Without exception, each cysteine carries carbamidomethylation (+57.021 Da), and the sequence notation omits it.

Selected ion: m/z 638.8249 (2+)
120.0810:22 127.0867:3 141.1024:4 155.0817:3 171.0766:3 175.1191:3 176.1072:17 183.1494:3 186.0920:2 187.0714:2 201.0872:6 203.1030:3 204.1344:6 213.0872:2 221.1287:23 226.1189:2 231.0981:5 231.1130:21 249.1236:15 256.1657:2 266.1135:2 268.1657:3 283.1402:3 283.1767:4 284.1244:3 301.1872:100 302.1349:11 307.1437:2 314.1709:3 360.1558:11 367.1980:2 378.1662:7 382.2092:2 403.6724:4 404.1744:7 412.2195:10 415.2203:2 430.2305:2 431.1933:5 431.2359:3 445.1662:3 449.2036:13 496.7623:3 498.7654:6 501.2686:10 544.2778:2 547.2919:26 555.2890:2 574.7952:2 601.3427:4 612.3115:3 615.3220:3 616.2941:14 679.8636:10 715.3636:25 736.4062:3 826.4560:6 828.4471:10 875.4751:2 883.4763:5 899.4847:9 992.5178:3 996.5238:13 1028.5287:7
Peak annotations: none
Peptide: none found
Measured neutral mass: 1275.635 Da

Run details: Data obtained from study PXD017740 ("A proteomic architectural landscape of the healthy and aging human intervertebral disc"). The sample material stems from Homo sapiens. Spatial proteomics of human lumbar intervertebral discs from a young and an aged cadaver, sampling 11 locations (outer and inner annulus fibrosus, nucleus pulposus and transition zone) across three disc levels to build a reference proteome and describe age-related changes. Recorded for this sample: material: intervertebral disc; extract: 4M guanidine hydrochloride extract, tryptic peptides; fraction: high pH reversed-phase fraction 2. The digesting enzyme was trypsin. The instrument was Orbitrap Fusion Lumos, and the fragmentation method was HCD.